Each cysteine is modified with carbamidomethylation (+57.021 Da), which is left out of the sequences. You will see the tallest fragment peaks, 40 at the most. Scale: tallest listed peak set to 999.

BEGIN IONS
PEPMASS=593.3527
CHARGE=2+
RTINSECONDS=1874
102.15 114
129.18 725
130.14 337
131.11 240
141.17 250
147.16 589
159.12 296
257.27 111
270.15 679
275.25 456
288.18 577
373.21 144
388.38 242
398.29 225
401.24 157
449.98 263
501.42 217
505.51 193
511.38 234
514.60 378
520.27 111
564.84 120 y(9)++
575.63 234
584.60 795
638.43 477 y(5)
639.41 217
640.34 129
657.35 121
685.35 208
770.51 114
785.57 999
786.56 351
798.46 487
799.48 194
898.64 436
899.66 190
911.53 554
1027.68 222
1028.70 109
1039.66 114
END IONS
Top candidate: GTEIFHLIKK
ID confidence: low
Other possibilities: n/a

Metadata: Recorded for this sample: run type: standard. The method of fragmentation was HCD. The sample consists of synthetic peptides.